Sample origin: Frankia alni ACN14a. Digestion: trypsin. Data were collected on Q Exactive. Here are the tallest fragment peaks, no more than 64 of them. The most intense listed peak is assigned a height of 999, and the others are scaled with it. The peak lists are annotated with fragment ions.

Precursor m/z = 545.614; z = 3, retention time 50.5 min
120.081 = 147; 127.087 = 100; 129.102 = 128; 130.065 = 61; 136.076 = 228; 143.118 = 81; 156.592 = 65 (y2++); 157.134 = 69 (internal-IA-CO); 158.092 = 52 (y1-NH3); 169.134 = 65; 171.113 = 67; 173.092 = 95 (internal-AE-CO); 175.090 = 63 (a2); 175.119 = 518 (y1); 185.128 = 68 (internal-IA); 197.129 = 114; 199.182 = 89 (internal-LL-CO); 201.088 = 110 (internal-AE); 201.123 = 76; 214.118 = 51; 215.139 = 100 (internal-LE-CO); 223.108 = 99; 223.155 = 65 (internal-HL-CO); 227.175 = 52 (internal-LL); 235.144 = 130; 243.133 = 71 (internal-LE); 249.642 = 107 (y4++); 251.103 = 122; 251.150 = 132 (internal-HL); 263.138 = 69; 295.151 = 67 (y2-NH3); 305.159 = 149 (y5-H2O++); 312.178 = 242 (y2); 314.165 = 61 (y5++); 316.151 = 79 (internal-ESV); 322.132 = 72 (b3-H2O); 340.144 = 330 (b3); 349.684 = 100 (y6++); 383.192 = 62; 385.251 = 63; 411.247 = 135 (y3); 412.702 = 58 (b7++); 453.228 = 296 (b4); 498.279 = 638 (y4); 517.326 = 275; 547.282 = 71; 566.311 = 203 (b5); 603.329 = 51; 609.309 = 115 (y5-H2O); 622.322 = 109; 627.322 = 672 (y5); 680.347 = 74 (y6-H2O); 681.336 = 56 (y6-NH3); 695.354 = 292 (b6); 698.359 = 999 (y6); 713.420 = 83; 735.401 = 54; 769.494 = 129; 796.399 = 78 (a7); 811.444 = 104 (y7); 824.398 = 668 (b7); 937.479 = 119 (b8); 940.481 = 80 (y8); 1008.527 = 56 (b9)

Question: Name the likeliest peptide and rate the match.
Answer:
1) AMHLLEEIAESVHR	0.99

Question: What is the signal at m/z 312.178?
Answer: m/z 312.178 = y2; the last 2 residues (HR), charge 1+.

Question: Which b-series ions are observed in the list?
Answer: b3, b4, b5, b6, b7, b8 and b9.